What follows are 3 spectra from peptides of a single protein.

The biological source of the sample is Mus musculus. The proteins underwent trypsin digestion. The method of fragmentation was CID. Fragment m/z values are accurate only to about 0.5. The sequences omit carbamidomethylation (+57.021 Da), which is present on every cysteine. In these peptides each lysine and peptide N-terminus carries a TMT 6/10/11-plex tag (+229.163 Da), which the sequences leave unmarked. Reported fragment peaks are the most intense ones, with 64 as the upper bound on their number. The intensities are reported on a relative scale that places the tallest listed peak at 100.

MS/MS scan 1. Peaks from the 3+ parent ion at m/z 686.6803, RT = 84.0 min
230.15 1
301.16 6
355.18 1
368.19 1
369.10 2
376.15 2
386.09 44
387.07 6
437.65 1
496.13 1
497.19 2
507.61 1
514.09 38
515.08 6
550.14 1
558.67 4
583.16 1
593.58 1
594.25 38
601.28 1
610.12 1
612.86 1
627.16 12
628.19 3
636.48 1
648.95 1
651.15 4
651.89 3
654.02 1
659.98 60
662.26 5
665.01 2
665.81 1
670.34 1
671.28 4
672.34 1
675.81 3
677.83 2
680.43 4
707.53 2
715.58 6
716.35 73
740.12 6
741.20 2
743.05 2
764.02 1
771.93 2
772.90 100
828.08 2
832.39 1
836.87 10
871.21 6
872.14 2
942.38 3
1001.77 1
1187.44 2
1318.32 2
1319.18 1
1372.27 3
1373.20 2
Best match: APGGACMQNAMLLQPNR
Estimated confidence: 99%
Interpreted peaks:
301.16 → b1
386.09 → y3
387.07 → y3 iso1
514.09 → y4
515.08 → y4 iso1
558.67 → b9^2
594.25 → b10^2
627.16 → y5
628.19 → y5 iso1
659.98 → b11^2
716.35 → b12^2
772.90 → b13^2
836.87 → b14^2
942.38 → y8

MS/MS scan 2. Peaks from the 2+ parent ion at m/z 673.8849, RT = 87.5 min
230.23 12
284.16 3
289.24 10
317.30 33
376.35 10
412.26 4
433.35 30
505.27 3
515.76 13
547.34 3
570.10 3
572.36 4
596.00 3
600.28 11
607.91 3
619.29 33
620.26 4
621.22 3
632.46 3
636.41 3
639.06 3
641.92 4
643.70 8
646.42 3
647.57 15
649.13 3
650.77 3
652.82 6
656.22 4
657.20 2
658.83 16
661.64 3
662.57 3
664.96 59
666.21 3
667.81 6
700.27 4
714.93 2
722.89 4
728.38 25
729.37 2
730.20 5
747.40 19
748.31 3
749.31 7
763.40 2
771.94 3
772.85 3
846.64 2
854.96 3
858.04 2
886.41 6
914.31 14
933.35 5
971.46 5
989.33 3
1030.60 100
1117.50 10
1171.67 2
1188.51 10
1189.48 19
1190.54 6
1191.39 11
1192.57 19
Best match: SPWQWGK
Estimated confidence: 99%
Interpreted peaks:
289.24 → a1
317.30 → b1
376.35 → y1
433.35 → y2
515.76 → y6^2
572.36 → a3
600.28 → b3
619.29 → y3
620.26 → y3 iso1
664.96 → precursor-H2O^2
728.38 → b4
747.40 → y4
748.31 → y4 iso1
914.31 → b5
971.46 → b6
1030.60 → y6

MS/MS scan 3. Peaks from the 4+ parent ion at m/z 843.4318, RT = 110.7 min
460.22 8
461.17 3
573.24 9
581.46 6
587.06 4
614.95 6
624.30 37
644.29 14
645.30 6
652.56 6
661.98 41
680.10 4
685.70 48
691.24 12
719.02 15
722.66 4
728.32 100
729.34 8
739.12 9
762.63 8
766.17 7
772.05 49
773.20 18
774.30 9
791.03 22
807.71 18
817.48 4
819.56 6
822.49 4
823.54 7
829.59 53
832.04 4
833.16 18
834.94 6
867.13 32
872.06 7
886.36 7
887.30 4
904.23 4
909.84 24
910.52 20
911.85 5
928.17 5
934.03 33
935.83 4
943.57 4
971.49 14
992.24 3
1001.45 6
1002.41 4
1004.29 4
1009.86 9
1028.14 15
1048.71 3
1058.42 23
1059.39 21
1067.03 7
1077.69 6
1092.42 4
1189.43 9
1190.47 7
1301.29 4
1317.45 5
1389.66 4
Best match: WEFIRDGETIHQQLAQMGDLEAIDVAR
Estimated confidence: 99%
Interpreted peaks:
460.22 → y4
573.24 → y5
624.30 → b13^3
644.29 → y6
645.30 → y6 iso1
661.98 → b14^3
685.70 → b15^3 or y13-H2O^2
728.32 → b16^3
739.12 → b10^2
772.05 → b17^3
807.71 → b11^2
867.13 → b20^3
886.36 → y8
887.30 → y8 iso1
909.84 → b21^3
1001.45 → y9
1002.41 → y9 iso1
1058.42 → y10
1189.43 → y11
1190.47 → y11 iso1
1317.45 → y12

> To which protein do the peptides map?
ADP-ribosylhydrolase ARH1 (Adprh, P54923).

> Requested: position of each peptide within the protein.
WEFIRDGETIHQQLAQMGDLEAIDVAR (29-55), APGGACMQNAMLLQPNR (103-119), SPWQWGK (192-198).

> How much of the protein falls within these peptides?
Sequence coverage is 14% (51 of 362 residues).